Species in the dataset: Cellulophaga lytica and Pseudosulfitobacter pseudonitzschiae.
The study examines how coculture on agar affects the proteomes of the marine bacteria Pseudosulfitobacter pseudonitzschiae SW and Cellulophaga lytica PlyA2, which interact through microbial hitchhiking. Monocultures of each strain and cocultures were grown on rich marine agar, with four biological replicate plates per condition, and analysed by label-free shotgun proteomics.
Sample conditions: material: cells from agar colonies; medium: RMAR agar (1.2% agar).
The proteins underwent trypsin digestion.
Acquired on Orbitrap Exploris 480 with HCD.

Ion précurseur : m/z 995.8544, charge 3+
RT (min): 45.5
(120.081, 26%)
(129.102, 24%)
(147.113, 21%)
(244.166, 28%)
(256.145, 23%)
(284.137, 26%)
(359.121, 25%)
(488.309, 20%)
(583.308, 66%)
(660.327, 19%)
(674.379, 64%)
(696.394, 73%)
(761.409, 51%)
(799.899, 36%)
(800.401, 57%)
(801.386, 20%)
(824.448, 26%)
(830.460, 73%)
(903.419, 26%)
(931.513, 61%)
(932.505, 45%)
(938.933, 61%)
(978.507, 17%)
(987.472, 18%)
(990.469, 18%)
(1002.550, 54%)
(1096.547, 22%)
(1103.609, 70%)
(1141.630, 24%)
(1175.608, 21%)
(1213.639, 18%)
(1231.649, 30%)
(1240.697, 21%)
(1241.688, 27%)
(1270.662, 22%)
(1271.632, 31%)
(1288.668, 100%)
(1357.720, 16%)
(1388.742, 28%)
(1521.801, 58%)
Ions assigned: 120.08 is F immonium | 129.10 is y1-H2O | 147.11 is y1 | 359.12 is internal DNE | 488.31 is y4 | 583.31 is b6 | 674.38 is y6 | 696.39 is b7 | 824.45 is b9 | 830.46 is y8 | 931.51 is y9 | 1002.55 is y10 | 1103.61 is y11 | 1141.63 is b12 | 1213.64 is y13-H2O | 1231.65 is y13 | 1240.70 is b13 | 1270.66 is y14-H2O | 1271.63 is y14-NH3 | 1288.67 is y14
Proposed sequence: IGDSPIIGAGLFVDNEVGGATATGVGEEVIK
Conf.: 90%
Lower-ranked matches: -
Modified residues: none; Elemental formula: C131H213N33O46; Explained intensity: 58%; Cleavages seen: 14 of 30; Protein match: N(4)-(Beta-N-acetylglucosaminyl)-L-asparaginase (Celly_1845, F0RC34); Residues: 218-248; Neutral mass: 2984.541 Da